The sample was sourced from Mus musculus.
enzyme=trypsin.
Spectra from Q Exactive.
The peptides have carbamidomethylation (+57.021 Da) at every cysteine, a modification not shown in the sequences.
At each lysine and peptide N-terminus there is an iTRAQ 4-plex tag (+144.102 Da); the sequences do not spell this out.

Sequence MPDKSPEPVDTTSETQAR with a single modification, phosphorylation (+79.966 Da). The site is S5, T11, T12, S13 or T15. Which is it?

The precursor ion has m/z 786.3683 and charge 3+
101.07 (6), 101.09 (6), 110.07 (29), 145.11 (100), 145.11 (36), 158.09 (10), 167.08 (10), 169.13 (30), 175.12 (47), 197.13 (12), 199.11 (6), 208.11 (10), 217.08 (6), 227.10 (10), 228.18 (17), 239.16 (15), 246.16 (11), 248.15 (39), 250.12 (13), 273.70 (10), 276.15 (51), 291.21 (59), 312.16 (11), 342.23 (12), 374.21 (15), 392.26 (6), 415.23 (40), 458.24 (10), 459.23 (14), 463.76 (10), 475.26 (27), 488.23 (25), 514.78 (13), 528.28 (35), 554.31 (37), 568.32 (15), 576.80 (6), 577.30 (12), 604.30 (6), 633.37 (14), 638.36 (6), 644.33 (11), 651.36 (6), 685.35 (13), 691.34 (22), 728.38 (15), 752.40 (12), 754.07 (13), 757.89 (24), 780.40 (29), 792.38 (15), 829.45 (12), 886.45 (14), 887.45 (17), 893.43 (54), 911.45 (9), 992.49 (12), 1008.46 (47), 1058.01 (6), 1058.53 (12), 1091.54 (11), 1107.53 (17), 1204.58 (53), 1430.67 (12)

y8 at 893.43, y9 at 1008.46 and y11 at 1204.58 can be matched with the modification on S5, but not with it on T11. The evidence from y8 at 893.43, y9 at 1008.46 and y11 at 1204.58 fits S5 and not T12. Take y8 at 893.43, y9 at 1008.46 and y11 at 1204.58: this evidence fits S5 and not S13. The site turns out to be S5: MPDKS[Phospho]PEPVDTTSETQAR.

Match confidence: 99%
Peak identities: y1 (175.12), y2 (246.16), y3 (374.21), y4 (475.26), y5 (604.30), y6 (691.34), y7 (792.38), y8 (893.43), y9 (1008.46), y10 (1107.53), y11 (1204.58), y13 (1430.67), b1 (276.15), b3 (488.23), y1-NH3 (158.09), y4-NH3 (458.24), y15-H3PO4++ (886.45), y17-H3PO4++ (992.49), b5-H3PO4 (829.45), b5-H3PO4++ (415.23), b6-H3PO4++ (463.76), b7-H3PO4++ (528.28), b8-H3PO4++ (576.80), a1 (248.15), internal PV-CO (169.13), internal PV (197.13), internal PE-CO (199.11), internal DT (217.08), internal PE (227.10), internal PVD (312.16), imm(Q) (101.07), whole tag (145.11)